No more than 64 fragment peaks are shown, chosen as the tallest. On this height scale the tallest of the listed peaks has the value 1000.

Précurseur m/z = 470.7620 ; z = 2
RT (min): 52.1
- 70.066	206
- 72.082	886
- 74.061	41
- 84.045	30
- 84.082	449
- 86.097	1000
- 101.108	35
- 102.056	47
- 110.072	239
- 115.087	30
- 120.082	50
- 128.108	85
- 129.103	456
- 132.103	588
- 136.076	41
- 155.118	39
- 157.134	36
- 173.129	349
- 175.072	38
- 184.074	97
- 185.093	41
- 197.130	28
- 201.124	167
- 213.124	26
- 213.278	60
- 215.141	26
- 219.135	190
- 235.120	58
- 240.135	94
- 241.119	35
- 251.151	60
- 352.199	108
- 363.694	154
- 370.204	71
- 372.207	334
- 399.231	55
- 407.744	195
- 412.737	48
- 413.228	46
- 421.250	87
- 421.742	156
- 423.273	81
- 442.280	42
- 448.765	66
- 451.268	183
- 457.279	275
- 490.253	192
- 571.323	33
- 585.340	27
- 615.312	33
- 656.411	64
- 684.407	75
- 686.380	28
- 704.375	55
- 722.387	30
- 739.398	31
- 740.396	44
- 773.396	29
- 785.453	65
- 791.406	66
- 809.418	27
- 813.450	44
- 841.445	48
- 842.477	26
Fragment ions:
mz,ion
132.103,y1
219.135,y2
490.253,y5
740.396,y7
841.445,y8
201.124,b2
451.268,b4
722.387,b7
809.418,b8
704.375,b7-H2O
791.406,b8-H2O
173.129,a2
423.273,a4
175.072,int(SS)
185.093,int(PS)
197.130,int(TI-H2O)
215.141,int(TI)
235.120,int(HP)
251.151,int(IH)
352.199,int(TIH)
70.066,P immonium
72.082,V immonium
74.061,T immonium
86.097,L/I immonium
110.072,H immonium
Assignment: VTIHPSSSL [firm]
Mods: none
Calculated monoisotopic mass: 939.5025 Da
Error: +7.3 ppm
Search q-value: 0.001
Protein match: Glucocorticoid modulatory element-binding protein 1 (GMEB1, Q9Y692)
Protein positions: 463-471
Neutral mass: 939.509 Da
Order taken from the database: I3-H4, P5-S7

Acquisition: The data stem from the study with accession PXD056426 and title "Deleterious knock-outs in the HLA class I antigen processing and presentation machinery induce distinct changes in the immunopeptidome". Sample species: Homo sapiens. Experimental condition: strain: HAP1; material: cultured cells; extract: HLA class I immunopeptides (W6/32 immunoprecipitation). The samples were not digested with a protease. How were the spectra acquired? On Q Exactive HF, using HCD.